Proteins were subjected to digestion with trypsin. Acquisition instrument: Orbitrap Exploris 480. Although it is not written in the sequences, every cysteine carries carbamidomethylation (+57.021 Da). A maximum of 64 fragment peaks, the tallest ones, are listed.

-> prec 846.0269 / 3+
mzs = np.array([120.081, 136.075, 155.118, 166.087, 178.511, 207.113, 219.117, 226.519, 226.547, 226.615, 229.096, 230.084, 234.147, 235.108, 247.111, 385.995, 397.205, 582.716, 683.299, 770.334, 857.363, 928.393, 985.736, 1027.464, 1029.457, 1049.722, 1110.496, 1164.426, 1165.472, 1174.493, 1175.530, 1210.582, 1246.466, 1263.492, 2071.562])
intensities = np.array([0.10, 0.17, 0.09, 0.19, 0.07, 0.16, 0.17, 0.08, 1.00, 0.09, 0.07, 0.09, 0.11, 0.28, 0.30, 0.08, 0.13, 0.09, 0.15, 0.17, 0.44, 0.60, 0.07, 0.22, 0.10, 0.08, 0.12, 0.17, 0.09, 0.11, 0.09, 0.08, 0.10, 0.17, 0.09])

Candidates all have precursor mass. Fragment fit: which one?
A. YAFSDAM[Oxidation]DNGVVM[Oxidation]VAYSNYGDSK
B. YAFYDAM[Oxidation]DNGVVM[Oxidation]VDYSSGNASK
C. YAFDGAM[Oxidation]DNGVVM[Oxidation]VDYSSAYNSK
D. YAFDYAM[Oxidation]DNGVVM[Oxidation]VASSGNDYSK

D: YAFDYAM[Oxidation]DNGVVM[Oxidation]VASSGNDYSK. Tally of matched b and y ions: 4 for A, 7 for B, 2 for C and 11 for D.

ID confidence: 0.99
Assignments: [(928.393, "y9"), (857.363, "y8"), (247.111, "int. VM[Oxidation]"), (235.108, "b2"), (1027.464, "y10"), (1263.492, "b11"), (219.117, "int. VM[Oxidation]-28"), (770.334, "y7"), (1164.426, "b10"), (136.075, "immonium Y"), (207.113, "a2"), (683.299, "y6"), (397.205, "y3"), (1110.496, "y11-64"), (1174.493, "y11"), (234.147, "y2"), (120.081, "immonium F"), (1246.466, "b11-17")]